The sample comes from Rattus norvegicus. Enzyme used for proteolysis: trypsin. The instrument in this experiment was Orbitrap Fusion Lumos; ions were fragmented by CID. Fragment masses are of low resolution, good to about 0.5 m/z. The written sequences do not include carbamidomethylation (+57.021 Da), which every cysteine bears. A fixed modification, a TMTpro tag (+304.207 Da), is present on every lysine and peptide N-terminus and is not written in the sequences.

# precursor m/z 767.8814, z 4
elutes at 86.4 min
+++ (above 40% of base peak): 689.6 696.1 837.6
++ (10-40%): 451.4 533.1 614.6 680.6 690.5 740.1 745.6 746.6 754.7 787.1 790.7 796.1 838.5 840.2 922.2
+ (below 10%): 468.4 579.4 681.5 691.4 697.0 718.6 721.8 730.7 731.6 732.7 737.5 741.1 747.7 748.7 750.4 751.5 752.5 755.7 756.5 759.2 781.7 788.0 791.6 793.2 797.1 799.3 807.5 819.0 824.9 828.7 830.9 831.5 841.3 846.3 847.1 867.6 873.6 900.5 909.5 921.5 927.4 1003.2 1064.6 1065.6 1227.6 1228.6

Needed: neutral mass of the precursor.
Using (m/z − 1.00728) × 4, the mass is 3067.496 Da.

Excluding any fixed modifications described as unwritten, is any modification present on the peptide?
No, nothing to report.

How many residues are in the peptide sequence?
It contains 21 residues.

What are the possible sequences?
MQDQQEYYVTTPGAEVEDTQK
How sure: 0.99
Alternative assignments: n/a

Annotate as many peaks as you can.
y1 +K 451.4
y2 +Q 579.4
y3 +T 680.6
y10++ 689.6
y11++ +T 740.1
y12++ +T 790.7
y13++ +V 840.2
y14++ +Y 921.5
y15++ +Y 1003.2
b4 807.5
b6 +QE 1064.6
b6++ 533.1
b7 +Y 1227.6
b7++ 614.6
b8++ +Y 696.1
b9++ +V 745.6
b10++ +T 796.1
b10-H2O++ 787.1
b11-H2O++ 837.6
y3 13C 681.5
b6 13C 1065.6
b7 13C 1228.6